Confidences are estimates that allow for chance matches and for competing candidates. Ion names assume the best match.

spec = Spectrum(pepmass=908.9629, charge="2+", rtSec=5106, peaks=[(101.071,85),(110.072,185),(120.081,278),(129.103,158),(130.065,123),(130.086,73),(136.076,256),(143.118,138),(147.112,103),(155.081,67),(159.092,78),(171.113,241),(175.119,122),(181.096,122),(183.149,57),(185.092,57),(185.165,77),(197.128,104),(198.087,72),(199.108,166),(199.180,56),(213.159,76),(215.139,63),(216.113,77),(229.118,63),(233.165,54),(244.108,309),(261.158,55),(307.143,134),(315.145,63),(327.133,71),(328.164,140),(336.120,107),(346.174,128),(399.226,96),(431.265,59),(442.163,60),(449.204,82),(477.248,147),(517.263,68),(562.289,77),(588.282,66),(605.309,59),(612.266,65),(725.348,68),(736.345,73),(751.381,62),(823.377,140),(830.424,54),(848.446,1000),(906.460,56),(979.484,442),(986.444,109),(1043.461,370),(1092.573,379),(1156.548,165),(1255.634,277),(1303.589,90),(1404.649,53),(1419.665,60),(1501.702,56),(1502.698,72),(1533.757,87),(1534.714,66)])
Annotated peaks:
175.119: y1
848.446: y8
979.484: y9
1092.573: y10
1255.634: y11
171.113: b2
399.226: b4
562.289: b5
725.348: b6
346.174: y3-NH3
830.424: y8-H2O
143.118: a2
442.163: internal DYY
136.076: imm Y
Rank 1: GLIDYYLMPSLSTTSR (confidence 0.99)
Molecular formula: C81H129N19O26S
Matched intensity: 40%
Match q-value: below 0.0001
Taxon: Homo sapiens
Stretches of unproven order: G1-L2, I3-D4, P9-S15
Probably co-isolated: GWAPTFLGYSMQGLC(+57.02)K, 2+, precursor 908.43. Ions: y1 147.112, b2 244.108, y2 307.143, b3 315.145, y4 477.248, y5 605.309, y6 736.345, y7 823.377, y8 986.444, y9 1043.461, y10 1156.548

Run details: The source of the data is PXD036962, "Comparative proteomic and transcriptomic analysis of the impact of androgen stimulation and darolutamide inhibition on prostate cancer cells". Species: Homo sapiens. Recorded for this sample: strain: VCaP; material: prostate cancer cell line. Protein cleavage by trypsin. Acquisition: HCD on Q Exactive Plus.